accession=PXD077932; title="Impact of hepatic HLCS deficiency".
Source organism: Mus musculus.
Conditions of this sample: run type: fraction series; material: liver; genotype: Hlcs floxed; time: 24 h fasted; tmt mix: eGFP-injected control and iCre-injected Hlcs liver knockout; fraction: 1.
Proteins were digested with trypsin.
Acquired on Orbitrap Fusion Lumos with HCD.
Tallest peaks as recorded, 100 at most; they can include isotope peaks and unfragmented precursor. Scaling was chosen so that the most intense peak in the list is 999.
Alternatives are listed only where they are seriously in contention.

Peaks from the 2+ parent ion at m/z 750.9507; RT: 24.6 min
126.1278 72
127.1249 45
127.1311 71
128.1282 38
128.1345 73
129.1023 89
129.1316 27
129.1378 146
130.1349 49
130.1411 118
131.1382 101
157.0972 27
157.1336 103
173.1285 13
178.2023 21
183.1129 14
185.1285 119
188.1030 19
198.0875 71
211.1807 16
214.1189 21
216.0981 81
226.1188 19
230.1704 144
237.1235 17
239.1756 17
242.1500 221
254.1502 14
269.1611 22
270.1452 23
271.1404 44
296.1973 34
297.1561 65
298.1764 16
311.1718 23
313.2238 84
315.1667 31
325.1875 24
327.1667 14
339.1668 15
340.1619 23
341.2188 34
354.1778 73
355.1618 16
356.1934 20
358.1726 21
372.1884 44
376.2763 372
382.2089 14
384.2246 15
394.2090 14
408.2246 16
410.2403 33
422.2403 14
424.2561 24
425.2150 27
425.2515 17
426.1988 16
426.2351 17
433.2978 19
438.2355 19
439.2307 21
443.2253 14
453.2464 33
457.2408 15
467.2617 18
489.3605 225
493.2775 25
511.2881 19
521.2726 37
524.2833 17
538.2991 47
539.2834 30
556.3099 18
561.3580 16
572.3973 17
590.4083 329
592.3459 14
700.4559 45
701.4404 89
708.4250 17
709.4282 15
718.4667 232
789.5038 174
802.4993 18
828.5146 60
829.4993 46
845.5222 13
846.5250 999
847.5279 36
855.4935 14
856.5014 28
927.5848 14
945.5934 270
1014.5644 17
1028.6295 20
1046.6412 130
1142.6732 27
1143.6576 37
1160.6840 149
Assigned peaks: 846.5250 y6, 376.2763 y1, 590.4083 y3, 945.5934 y7, 718.4667 y4, 489.3605 y2, 242.1500 b3, 789.5038 y5, 1160.6840 y9, 129.1378 reporter ion, 230.1704 intact tag, 1046.6412 y8, 185.1285 b2, 130.1411 reporter ion, 157.1336 a2, 131.1382 reporter ion, 129.1023 internal GV-CO, 701.4404 y4-NH3, 313.2238 a4, 216.0981 internal NT, 128.1345 reporter ion, 126.1278 reporter ion, 127.1311 reporter ion, 198.0875 internal NT-H2O, 297.1561 internal VNT-H2O, 828.5146 y6-H2O, 130.1349 reporter ion, 538.2991 b6-H2O, 829.4993 y6-NH3, 700.4559 y4-H2O, 127.1249 reporter ion, 271.1404 internal GVN, 372.1884 internal GVNT, 128.1282 reporter ion, 1143.6576 y9-NH3, 847.5279 y6 M+1, 341.2188 b4, 315.1667 internal VNT, 539.2834 b6-NH3, 1142.6732 y9-H2O, 157.0972 internal GV, 129.1316 reporter ion, 358.1726 internal GAQT, 214.1189 internal VN, 356.1934 internal VGAQ, 1028.6295 y8-H2O, 438.2355 b5-NH3, 188.1030 internal NT-CO, 556.3099 b6, 572.3973 y3-H2O, 384.2246 internal LGVN, 927.5848 y7-H2O
Proposed peptides:
1. ALGVNTVGAQTLK(+229.16), probability 99%
Mods: a TMT 6/10/11-plex tag on K13 | Monoisotopic mass: 1499.8874 Da | Explained intensity: 85% | Measured neutral mass: 1499.887 Da